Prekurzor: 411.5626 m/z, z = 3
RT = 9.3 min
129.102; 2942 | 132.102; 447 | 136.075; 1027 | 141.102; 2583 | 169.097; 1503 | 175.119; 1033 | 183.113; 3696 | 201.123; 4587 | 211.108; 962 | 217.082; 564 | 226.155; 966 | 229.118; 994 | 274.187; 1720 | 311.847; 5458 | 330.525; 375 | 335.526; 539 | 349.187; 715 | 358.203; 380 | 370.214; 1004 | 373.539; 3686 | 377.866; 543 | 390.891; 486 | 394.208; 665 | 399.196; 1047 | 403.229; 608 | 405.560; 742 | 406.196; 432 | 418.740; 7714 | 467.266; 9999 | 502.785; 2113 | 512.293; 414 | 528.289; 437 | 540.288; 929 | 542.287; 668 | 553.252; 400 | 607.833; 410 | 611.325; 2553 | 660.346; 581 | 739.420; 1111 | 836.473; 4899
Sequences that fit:
1. EVAPPKAHEVR (99%)
Molecular formula: C54H89N17O16
Matched intensity: 73%
Cleavages seen: 9 of 10
Precursor neutral mass: 1231.666 Da
Order not shown by the fragments: E1-V2
Fragment matches: 175.119: y1 | 274.187: y2 | 403.229: y3 | 540.288: y4 | 611.325: y5 | 739.420: y6 | 370.214: y6++ | 836.473: y7 | 418.740: y7++ | 467.266: y8++ | 311.847: y8+++ | 502.785: y9++ | 335.526: y9+++ | 229.118: b2 | 211.108: b2-H2O | 201.123: a2 | 405.560: precursor-H2O+++ | 141.102: internal AP-CO | 169.097: internal AP | 226.155: internal PK | 660.346: internal PPKAHE

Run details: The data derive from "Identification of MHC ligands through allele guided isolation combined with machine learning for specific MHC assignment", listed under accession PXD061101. Sample species: Homo sapiens. W6/32 immunoprecipitation of MHC class I from CHAPS lysates, TFA elution, split onto C18 Sep-Pak with 5/20/35/50% ACN or sequential elution, C18 desalting; nanoLC (EASY-nLC 1200, C18-AQ, 44 min) on Orbitrap Exploris 480 / Q Exactive, DDA. Recorded for this sample: strain: LP-1; material: cell line MHC class I immunopeptides; extract: 50% acetonitrile C18 elution. Digestion: none; peptides measured without protease treatment. Fragmentation used: HCD.